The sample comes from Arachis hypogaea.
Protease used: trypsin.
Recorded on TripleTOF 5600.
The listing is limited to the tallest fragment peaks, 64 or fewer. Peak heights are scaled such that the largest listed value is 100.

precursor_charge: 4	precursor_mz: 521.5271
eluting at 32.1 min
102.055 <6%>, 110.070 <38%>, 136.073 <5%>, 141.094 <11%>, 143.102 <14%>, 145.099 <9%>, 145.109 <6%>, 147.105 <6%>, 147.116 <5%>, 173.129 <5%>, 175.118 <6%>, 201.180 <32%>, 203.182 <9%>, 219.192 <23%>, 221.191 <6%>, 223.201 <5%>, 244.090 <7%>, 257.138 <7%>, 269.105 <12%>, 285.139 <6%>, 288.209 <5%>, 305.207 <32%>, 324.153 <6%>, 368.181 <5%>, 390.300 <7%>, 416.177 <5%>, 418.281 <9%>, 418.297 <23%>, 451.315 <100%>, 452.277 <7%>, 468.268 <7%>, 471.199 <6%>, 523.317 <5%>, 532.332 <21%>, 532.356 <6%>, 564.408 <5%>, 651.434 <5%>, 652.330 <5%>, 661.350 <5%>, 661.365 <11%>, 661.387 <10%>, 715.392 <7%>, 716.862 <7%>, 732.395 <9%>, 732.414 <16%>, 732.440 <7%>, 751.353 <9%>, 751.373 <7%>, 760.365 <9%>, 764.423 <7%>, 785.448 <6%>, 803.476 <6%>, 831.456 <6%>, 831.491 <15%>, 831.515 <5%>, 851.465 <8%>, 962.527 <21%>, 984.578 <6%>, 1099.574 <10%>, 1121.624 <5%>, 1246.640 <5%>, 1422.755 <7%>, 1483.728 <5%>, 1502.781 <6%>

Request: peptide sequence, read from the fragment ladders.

The precursor is at m/z 521.5271, its charge is 4+, and its neutral mass is 2082.079 Da.

The y ladder begins at 19.018 (water plus a proton) and is read from the C-terminus:
y1 451.315: +432.297 = K(+304.21)
y2 564.408: +113.093 = L/I
y3 651.434: +87.026 = S
y(n) 984.578: +333.144 = a gap that could be F + W
y(n) 1121.624: +137.046 = H
y(n) 1422.755: +301.131 = an unresolved gap
From the final y ion to the whole peptide (MH+): 660.33 = an unresolved gap

Here is the b series, read from the N-terminus and starting from a proton (1.007):
b1 418.297: +417.290 = L/I with the terminal +304.21
b2 532.332: +114.035 = N
b3 661.387: +129.055 = E
b4 732.414: +71.027 = A
b5 831.491: +99.077 = V
b6 962.527: +131.036 = M
b7 1099.574: +137.047 = H
b8 1246.640: +147.066 = F

Joining the ladders at b 1246.640 and y 651.434: 186.02 = an unresolved gap

Partial sequence: [iTRAQ8plex]-LNEAVMHF<186.02>SLK[iTRAQ8plex]. Each L may be isoleucine.

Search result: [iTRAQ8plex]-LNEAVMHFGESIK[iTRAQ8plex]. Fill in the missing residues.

186.02 = GE (calculated 186.064)
The peptide's calculated mass is 2082.139 Da.

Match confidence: 99%
Assigned peaks:
E immonium	102.055
H immonium	110.070
int(NE)	244.090
int(MH)	269.105
a1	390.300
int(MHF)	416.177
b1	418.297
y1	451.315
int(HFGE)	471.199
b2	532.332
y2	564.408
y3	651.434
b9++	652.330
b3	661.387
b4-NH3	715.392
b10++	716.862
b4	732.414
b11-H2O++	751.373
b11++	760.365
b5	831.491
b6	962.527
y6	984.578
b7	1099.574
y7	1121.624
b8	1246.640
y10	1422.755